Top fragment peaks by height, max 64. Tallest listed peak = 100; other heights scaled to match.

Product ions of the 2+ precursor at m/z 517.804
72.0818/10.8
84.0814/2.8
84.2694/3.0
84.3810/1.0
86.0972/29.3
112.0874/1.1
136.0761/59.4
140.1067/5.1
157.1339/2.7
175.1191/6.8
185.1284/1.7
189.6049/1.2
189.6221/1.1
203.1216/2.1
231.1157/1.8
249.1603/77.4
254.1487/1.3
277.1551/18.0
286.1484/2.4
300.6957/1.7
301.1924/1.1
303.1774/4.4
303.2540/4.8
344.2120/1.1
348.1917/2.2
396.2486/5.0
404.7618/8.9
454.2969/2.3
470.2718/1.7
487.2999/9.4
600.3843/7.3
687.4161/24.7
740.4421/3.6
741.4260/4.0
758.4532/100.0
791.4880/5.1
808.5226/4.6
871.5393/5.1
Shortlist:
1. YIASLK[+56.0262]QR (probable)
PTMs: propionylation on K6
Chemical formula: C47H79N13O13
Monoisotopic mass: 1033.5920 Da
Intensity explained: 85%
Backbone bonds with an ion: 7 of 7
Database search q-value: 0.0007
Source protein: Proteasome subunit alpha type-7 (PSMA7, O14818)
Position in protein: 110-117
Species: Homo sapiens
Residues whose order the peaks leave open: none
Interpreted peaks: 175.1191: y1; 303.1774: y2; 487.2999: y3; 600.3843: y4; 300.6957: y4^2; 687.4161: y5; 344.2120: y5^2; 758.4532: y6; 871.5393: y7; 277.1551: b2; 348.1917: b3; 286.1484: y2-NH3; 470.2718: y3-NH3; 740.4421: y6-H2O; 741.4260: y6-NH3; 249.1603: a2; 157.1339: int IA-CO; 185.1284: int IA; 86.0972: L/I immonium; 112.0874: R-NH3 immonium; 136.0761: Y immonium

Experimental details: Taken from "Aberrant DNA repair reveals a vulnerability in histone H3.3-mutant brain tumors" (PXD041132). Taxonomy: Homo sapiens. The sample: strain: U2OS; material: cells (histone gel bands from total extract). Proteins were subjected to digestion with trypsin. Instrument: Q Exactive HF (fragmentation by HCD).